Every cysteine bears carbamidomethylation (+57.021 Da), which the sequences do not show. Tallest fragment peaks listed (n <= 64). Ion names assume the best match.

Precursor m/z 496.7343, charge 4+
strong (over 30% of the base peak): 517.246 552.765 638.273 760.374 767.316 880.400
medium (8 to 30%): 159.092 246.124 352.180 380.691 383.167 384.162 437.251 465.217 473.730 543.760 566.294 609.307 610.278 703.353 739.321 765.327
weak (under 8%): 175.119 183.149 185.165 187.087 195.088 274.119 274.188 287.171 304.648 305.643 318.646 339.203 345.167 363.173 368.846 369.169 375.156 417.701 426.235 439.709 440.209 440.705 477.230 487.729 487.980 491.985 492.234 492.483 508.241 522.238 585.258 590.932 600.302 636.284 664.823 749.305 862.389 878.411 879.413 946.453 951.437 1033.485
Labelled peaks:
| m/z | ion |
|---|---|
| 175.119 | y1 |
| 274.188 | y2 |
| 437.251 | y3 |
| 566.294 | y4 |
| 703.353 | y5 |
| 352.180 | y5++ |
| 760.374 | y6 |
| 380.691 | y6++ |
| 946.453 | y7 |
| 473.730 | y7++ |
| 1033.485 | y8 |
| 517.246 | y8++ |
| 345.167 | y8+++ |
| 552.765 | y9++ |
| 368.846 | y9+++ |
| 609.307 | y10++ |
| 638.273 | b6 |
| 767.316 | b7 |
| 880.400 | b8 |
| 951.437 | b9 |
| 465.217 | y7-NH3++ |
| 508.241 | y8-H2O++ |
| 543.760 | y9-H2O++ |
| 600.302 | y10-H2O++ |
| 664.823 | y11-H2O++ |
| 339.203 | b4-H2O |
| 749.305 | b7-H2O |
| 862.389 | b8-H2O |
| 765.327 | b14-H2O++ |
| 185.165 | a2 |
| 610.278 | a6 |
| 739.321 | a7 |
| 492.234 | prec-H2O++++ |
| 195.088 | int GH |
| 246.124 | int SW-CO |
| 274.119 | int SW |
| 159.092 | imm(W) |
| 492.483 | prec-H2O++++ isotope |
Call: LVGSQEELASWGHEYVR + an aluminium ion in place of three protons (+23.958 Da) (site open)
Certainty: 90%
Other possibilities: none close
Protein match: 26S proteasome non-ATPase regulatory subunit 2 (PSMD2, Q13200) | Measured neutral mass: 1982.908 Da

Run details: This one is from Homo sapiens. The sample: treatment: in situ SDA crosslinking with UV; fraction: SEC fraction 9. Enzyme used for proteolysis: trypsin. Run on Orbitrap Eclipse.